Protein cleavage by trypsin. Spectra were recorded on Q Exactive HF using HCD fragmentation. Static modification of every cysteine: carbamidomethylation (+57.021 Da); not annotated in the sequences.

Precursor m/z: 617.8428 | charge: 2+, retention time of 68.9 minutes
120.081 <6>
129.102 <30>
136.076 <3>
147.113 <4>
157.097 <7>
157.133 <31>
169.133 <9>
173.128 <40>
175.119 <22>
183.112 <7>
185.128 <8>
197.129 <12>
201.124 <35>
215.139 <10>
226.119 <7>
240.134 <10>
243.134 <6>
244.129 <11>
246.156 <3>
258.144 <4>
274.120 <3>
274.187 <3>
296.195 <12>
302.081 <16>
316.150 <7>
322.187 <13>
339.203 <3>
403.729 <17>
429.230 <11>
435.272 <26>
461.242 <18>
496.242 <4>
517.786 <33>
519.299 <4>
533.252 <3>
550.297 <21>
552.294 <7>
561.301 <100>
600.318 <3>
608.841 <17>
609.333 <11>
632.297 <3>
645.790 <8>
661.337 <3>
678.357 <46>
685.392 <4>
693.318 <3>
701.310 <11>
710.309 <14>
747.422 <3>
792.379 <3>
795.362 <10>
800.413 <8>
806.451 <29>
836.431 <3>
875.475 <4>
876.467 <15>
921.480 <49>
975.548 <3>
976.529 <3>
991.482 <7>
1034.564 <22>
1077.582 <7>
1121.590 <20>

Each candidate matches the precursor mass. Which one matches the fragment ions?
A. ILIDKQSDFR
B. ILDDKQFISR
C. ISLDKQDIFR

C.

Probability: 99%
Fragment matches: F immonium (120.081); a2 (173.128); y1 (175.119); b2-H2O (183.112); b2 (201.124); int(DK) (244.129); b3-H2O (296.195); int(SLD) (316.150); y2 (322.187); y6^2+ (403.729); b4 (429.230); y3 (435.272); y7^2+ (461.242); y8^2+ (517.786); y4 (550.297); y9-H2O^2+ (552.294); y9^2+ (561.301); prec-H2O^2+ (608.841); prec-NH3^2+ (609.333); y5-NH3 (661.337); y5 (678.357); b6 (685.392); b7 (800.413); y6 (806.451); y7 (921.480); y8 (1034.564); y9 (1121.590)